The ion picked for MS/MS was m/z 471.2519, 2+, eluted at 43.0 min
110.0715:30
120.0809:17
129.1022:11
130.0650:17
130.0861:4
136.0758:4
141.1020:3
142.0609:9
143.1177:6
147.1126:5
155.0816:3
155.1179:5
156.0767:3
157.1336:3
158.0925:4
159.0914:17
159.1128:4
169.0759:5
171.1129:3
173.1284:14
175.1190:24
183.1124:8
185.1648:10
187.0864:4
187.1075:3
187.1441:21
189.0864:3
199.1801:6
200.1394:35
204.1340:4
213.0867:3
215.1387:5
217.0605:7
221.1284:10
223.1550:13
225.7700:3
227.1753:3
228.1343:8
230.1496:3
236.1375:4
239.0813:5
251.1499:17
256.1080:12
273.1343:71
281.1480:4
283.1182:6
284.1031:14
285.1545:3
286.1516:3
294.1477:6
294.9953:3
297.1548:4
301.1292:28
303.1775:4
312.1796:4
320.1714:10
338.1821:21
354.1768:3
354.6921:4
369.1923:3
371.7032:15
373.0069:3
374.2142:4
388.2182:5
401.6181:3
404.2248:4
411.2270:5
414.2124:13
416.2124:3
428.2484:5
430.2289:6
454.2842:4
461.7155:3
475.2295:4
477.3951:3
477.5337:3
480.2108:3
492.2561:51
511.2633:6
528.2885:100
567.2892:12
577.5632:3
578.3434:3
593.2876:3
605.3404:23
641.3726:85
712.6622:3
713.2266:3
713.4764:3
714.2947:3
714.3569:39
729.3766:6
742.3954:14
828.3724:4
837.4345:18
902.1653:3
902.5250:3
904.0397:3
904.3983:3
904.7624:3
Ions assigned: y1 = 175.1190; y2 = 303.1775; y3 = 374.2142; y4 2+ = 236.1375; y5 = 528.2885; y6 = 641.3726; b2 = 301.1292; b3 = 414.2124; y1-NH3 = 158.0925; y2-NH3 = 286.1516; y5-NH3 = 511.2633; b2-H2O = 283.1182; b2-NH3 = 284.1031; a2 = 273.1343; internal PAQ = 297.1548; internal GPAQ = 354.1768; imm. W = 159.0914
Candidate sequences:
  NWLGPAQR [high]
PTMs: none | Error: +1.4 ppm | Cleavages seen: 6 of 7 | From protein: Branchpoint-bridging protein (A0A0F7SFV0) | Location: 516-523
Probably mixed in: SIHLPYGR (2+, m/z 471.76): b3 = 338.1821; y4 = 492.2561; y5 = 605.3404; y6 = 742.3954

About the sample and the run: The sample is from Phaffia rhodozyma. Sample conditions: strain: CBS 6938; material: cells; time: 12 h culture; extract: K-ε-GG ubiquitin remnant peptide enrichment. The protease used was trypsin. Instrument: Q Exactive HF-X, HCD.